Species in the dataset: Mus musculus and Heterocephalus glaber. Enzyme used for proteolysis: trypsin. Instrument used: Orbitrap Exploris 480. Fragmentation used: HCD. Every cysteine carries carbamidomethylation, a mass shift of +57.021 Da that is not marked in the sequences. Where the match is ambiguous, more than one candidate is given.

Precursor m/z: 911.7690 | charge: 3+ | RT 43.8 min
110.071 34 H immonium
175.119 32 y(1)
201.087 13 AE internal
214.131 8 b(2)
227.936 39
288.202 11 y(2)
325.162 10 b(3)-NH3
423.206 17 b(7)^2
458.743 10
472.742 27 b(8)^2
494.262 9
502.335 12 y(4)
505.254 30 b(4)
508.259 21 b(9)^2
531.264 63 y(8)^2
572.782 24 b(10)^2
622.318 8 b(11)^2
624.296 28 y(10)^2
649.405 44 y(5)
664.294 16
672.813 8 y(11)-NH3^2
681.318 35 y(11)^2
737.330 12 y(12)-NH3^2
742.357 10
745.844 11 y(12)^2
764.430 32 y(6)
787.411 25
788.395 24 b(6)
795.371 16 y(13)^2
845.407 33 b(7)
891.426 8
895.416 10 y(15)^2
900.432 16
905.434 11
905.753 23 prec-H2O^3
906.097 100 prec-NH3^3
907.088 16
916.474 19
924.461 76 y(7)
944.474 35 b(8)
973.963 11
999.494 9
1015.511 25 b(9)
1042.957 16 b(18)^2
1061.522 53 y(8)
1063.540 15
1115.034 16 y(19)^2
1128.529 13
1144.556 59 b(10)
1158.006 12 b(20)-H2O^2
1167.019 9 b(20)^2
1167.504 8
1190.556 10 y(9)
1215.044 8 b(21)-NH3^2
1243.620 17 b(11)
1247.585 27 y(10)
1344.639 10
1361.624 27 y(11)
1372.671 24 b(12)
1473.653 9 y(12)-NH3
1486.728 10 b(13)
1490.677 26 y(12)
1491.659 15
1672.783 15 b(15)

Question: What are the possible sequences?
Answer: GRQYPWGVAEVENGEHCDFTILR 99%

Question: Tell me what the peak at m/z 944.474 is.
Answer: m/z 944.474 corresponds to b(8), i.e. the first 8 residues (GRQYPWGV), charge 1+.

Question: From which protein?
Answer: Septin-7 (Septin7, O55131, Mus musculus), residues 263 to 285; the same sequence is also encoded elsewhere (other genes: 2).